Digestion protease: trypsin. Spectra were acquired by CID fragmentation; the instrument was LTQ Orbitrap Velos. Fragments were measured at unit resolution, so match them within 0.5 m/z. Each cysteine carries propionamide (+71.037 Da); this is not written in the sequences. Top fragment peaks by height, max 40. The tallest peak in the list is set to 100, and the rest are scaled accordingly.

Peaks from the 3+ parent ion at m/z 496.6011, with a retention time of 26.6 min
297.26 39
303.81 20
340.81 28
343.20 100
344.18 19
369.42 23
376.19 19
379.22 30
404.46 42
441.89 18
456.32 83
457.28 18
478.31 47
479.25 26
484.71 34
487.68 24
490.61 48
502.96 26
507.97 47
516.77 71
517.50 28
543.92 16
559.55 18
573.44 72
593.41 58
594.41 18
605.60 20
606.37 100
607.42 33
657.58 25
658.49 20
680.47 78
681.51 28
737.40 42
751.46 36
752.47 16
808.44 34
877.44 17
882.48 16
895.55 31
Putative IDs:
1. HAGVIQMASHLPAR: confident, 99%
Mods: none; Matched intensity: 76%; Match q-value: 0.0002; Measured neutral mass: 1486.781 Da
Fragment matches:
297.26  y5(2+)
303.81  b6(2+)
340.81  y6(2+)
343.20  y3
369.42  b7(2+)
376.19  y7(2+)
441.89  y8(2+)
456.32  y4
457.28  y4 M+1
478.31  b5
490.61  p-18(3+)
516.77  b10(2+)
573.44  b11(2+)
593.41  y5
594.41  y5 M+1
606.37  b6
607.42  b6 M+1
657.58  b13(2+)
680.47  y6
681.51  y6 M+1
737.40  b7
751.46  y7
752.47  y7 M+1
808.44  b8
877.44  b9-18
882.48  y8
895.55  b9